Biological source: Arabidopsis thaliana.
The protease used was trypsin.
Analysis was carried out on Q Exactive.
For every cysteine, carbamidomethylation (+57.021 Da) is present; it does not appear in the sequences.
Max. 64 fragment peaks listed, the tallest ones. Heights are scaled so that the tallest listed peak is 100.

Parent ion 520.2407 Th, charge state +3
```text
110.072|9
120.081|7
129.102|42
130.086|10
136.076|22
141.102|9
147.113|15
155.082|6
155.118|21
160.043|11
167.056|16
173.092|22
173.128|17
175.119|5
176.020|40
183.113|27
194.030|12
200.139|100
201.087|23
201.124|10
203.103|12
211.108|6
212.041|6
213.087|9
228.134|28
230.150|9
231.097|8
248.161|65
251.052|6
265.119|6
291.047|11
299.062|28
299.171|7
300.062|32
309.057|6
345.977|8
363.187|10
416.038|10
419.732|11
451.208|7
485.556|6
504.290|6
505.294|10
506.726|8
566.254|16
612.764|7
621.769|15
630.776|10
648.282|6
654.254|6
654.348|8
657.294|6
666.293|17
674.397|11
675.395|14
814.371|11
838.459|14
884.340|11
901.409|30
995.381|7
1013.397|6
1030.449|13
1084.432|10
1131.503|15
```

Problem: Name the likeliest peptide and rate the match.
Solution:
* NLAETESCYKDTK - 99%

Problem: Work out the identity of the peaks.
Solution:
y(1) 147.113
y(2) 248.161
y(3) 363.187
y(5) 654.348
y(6) 814.371
y(7) 901.409
y(7) 2+ 451.208
y(8) 1030.449
y(9) 1131.503
y(9) 2+ 566.254
y(10) 2+ 630.776
y(11) 2+ 666.293
b(2) 228.134
b(3) 299.171
y(1)-H2O 129.102
y(1)-NH3 130.086
y(2)-H2O 230.150
y(3)-H2O 2+ 173.092
y(8)-H2O 2+ 506.726
y(10)-H2O 2+ 621.769
y(11)-H2O 2+ 657.294
b(2)-NH3 211.108
a(2) 200.139
int. AE 201.087
int. ET-CO 203.103
int. ET-H2O 213.087
int. ET 231.097
immonium Y 136.076

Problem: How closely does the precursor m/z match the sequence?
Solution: Since the calculated m/z is 520.2400, the error works out to +1.4 ppm.